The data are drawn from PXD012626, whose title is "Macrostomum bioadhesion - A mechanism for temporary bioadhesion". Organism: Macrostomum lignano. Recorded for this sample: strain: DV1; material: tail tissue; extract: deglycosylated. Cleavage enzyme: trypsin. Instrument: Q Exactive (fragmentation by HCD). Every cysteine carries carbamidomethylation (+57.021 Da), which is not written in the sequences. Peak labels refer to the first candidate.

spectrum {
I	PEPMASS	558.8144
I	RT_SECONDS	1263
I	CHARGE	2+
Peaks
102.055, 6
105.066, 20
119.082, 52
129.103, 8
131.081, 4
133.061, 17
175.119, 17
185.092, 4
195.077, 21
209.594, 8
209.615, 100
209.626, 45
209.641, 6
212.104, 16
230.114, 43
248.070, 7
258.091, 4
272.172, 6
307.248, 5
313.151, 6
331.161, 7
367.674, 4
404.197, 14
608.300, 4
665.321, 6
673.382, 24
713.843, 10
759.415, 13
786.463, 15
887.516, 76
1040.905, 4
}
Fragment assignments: y1-18 (129.103); b2-18 (212.104); b2 (230.114); b3-18 (313.151); b3 (331.161); y3 (404.197); y5 (673.382); y6 (786.463); y7 (887.516)
Candidate peptides: {"TQTIIRPCK": "98%"}
PTMs: only the fixed ones
Chemical formula: C47H85N15O14S
Precursor error: +1.9 ppm
Explained intensity: 37%
Backbone bonds with an ion: 4 of 8
Observed mass: 1115.614 Da